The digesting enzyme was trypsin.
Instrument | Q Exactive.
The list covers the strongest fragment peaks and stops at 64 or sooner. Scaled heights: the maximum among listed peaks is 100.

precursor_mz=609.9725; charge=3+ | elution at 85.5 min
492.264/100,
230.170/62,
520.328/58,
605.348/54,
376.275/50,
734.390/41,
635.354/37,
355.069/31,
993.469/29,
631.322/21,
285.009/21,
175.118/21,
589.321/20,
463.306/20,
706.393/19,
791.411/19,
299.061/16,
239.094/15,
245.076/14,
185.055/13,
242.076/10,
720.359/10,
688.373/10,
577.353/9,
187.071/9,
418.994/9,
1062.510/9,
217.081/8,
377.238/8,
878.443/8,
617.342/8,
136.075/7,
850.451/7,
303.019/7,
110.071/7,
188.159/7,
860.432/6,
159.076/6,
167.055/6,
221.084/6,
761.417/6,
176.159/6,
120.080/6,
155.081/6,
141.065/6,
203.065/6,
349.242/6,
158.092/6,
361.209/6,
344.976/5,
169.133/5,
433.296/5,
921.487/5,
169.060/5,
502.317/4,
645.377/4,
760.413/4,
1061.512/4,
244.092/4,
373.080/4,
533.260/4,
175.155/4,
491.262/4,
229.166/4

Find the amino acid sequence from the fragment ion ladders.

Precursor at m/z 609.9725 and 3+, hence neutral mass 1826.896 Da.

y series | from C-terminus | start H2O + H+ (19.018):
y1 376.275: +357.257 = K(+229.16)
y2 463.306: +87.031 = S
y3 520.328: +57.022 = G
y4 635.354: +115.026 = D
y5 706.393: +71.039 = A
Step from the final y ion to the whole peptide (MH+): 1121.51 = a gap (residues unknown)

b series, read from the N-terminus, beginning at a proton (1.007):
b1 377.238: +376.231 = F with the terminal +229.16
b2 492.264: +115.026 = D
b3 605.348: +113.084 = L/I
b4 734.390: +129.042 = E
b5 791.411: +57.021 = G
b6 878.443: +87.032 = S
b7 993.469: +115.026 = D

Between the cleavages of b 993.469 and y 706.393, by the precursor mass: 129.05 = E

Matched peptide: (tmt)-FDIEGSDEADGSK(tmt). Calculated mass: 1826.894 Da. Telling L from I takes more than these masses.

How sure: very high
Peak labels: b(2) (492.264); cleaved tag (230.170); y(3) (520.328); b(3) (605.348); y(1) (376.275); b(4) (734.390); y(4) (635.354); b(7) (993.469); y(2) (463.306); y(5) (706.393); b(5) (791.411); int(DE) (245.076); int(SD-H2O) (185.055); a(3) (577.353); int(EG) (187.071); int(DE-CO) (217.081); b(1) (377.238); b(6) (878.443); y(4)-H2O (617.342); a(6) (850.451); b(6)-H2O (860.432); int(EG-CO) (159.076); F immonium (120.080); int(SD) (203.065); a(1) (349.242); int(EG-H2O) (169.060); y(3)-H2O (502.317); int(ADG) (244.092)